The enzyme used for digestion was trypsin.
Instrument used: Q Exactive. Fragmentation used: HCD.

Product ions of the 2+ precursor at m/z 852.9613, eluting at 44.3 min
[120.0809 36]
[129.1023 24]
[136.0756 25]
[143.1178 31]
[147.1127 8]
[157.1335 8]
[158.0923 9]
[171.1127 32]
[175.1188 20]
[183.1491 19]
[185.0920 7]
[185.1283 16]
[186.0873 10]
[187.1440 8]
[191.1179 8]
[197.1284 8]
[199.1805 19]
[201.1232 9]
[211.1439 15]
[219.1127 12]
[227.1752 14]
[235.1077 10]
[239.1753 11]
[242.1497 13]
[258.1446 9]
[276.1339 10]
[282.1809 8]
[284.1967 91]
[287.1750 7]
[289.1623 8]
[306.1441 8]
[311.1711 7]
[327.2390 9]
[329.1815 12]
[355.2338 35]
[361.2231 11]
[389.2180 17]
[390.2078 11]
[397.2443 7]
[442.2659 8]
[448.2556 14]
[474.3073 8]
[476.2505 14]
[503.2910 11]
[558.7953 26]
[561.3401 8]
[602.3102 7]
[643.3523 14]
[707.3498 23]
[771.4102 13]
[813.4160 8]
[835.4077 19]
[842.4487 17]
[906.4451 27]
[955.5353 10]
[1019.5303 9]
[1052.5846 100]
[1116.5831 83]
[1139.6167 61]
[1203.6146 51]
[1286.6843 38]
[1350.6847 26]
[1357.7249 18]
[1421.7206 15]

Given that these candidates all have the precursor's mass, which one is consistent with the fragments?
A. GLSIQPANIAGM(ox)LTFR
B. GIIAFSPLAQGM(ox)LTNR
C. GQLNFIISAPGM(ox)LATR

Result: B, GIIAFSPLAQGM(ox)LTNR. Matches among the b and y ions: 3 for A, 17 for B and 2 for C.

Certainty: 0.99
Interpreted peaks: y10-CH4SO at 1052.5846 | b3 at 284.1967 | y10 at 1116.5831 | y11-CH4SO at 1139.6167 | y11 at 1203.6146 | y12-CH4SO at 1286.6843 | Imm-F at 120.0809 | b4 at 355.2338 | b2 at 171.1127 | a2 at 143.1178 | y8 at 906.4451 | y10++ at 558.7953 | y12 at 1350.6847 | y6 at 707.3498 | y1 at 175.1188 | int II-CO at 199.1805 | int PL-CO at 183.1491 | y7 at 835.4077 | y13-CH4SO at 1357.7249 | y8-CH4SO at 842.4487 | int IA at 185.1283 | int PL at 211.1439 | y13 at 1421.7206 | y6-CH4SO at 643.3523 | int II at 227.1752 | y7-CH4SO at 771.4102 | int LTN at 329.1815 | int AF at 219.1127 | y3 at 390.2078 | y4 at 503.2910 | int FS at 235.1077 | y9-CH4SO at 955.5353 | int QG at 186.0873 | a4 at 327.2390 | y9 at 1019.5303 | y1-NH3 at 158.0923 | int AF-CO at 191.1179 | int IA-CO at 157.1335 | int PLA at 282.1809 | int AFS at 306.1441 | y2 at 289.1623 | int SP at 185.0920 | y11++ at 602.3102 | int LTN-H2O at 311.1711